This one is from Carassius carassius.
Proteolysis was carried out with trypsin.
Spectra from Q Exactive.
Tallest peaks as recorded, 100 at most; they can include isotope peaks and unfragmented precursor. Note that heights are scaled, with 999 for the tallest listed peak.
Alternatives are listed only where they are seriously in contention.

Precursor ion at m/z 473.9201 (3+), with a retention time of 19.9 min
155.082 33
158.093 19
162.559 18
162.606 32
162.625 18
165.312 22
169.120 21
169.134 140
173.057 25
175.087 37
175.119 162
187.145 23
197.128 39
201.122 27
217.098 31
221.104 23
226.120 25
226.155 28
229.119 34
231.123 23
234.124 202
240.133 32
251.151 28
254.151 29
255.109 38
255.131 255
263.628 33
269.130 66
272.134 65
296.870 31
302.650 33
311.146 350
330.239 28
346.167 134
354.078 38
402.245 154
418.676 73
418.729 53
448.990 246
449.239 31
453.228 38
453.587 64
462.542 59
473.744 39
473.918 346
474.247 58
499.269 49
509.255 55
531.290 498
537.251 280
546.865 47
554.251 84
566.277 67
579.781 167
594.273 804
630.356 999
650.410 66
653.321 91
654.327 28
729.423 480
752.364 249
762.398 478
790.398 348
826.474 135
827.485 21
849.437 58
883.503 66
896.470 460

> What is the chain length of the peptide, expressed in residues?
The peptide is 12 residues long.

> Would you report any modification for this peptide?
Nope.

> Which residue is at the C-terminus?
Arginine [R].

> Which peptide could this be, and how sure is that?
DRQHGPVVELNR - confident

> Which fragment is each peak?
* 155.08 = internal-GP
* 158.09 = y1-NH3
* 169.13 = internal-PV-CO
* 175.12 = y1
* 197.13 = internal-PV
* 201.12 = internal-VE-CO
* 229.12 = internal-VE
* 254.15 = internal-GPV
* 255.11 = b2-NH3
* 269.13 = b4^2
* 272.13 = b2
* 346.17 = b6^2
* 402.25 = y3
* 473.92 = precursor^3
* 509.26 = a4
* 531.29 = y4
* 537.25 = b4
* 566.28 = a5
* 594.27 = b5
* 630.36 = y5
* 729.42 = y6
* 762.40 = a7
* 790.40 = b7
* 826.47 = y7
* 827.49 = y7 iso1
* 883.50 = y8

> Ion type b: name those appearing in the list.
b2, b4, b5, b6 and b7.